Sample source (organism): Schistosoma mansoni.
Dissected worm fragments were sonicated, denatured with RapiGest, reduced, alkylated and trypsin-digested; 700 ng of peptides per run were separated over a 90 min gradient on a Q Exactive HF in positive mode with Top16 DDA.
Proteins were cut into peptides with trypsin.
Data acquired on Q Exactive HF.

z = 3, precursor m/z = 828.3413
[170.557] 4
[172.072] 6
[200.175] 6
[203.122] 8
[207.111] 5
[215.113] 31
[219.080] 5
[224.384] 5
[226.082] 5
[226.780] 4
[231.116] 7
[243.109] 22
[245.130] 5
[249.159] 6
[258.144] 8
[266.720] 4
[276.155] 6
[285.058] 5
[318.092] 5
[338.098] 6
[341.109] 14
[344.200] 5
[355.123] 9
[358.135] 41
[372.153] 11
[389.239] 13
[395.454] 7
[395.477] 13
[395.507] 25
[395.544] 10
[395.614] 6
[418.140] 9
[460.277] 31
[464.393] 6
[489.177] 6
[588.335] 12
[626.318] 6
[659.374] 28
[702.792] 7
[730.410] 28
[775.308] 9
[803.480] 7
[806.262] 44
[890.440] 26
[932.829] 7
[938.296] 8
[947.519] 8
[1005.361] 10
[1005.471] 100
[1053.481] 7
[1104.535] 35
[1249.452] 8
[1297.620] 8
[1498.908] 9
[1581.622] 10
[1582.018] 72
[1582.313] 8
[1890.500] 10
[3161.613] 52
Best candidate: (+57.02)-NADMSDDMQQDAVDC(+57.02)AAQALEK (good)
Theoretical neutral mass: 2482.0047 Da
Error: -1.0 ppm
Intensity explained: 55%
Observed mass: 2482.002 Da
Order not shown by the fragments: S5-D7, M8-A12, E21-K22
Fragment annotation: b1 at 172.072 | a2 at 215.113 | MS internal at 219.080 | b2-NH3 at 226.082 | b2 at 243.109 | y2-H2O at 258.144 | y2 at 276.155 | SDD internal at 318.092 | b3-NH3 at 341.109 | b3 at 358.135 | QQD internal at 372.153 | y3 at 389.239 | DC(+57.02)AA internal at 418.140 | y4 at 460.277 | b4 at 489.177 | y5 at 588.335 | y6 at 659.374 | y7 at 730.410 | b7 at 806.262 | y8 at 890.440 | y9 at 1005.471 | y10 at 1104.535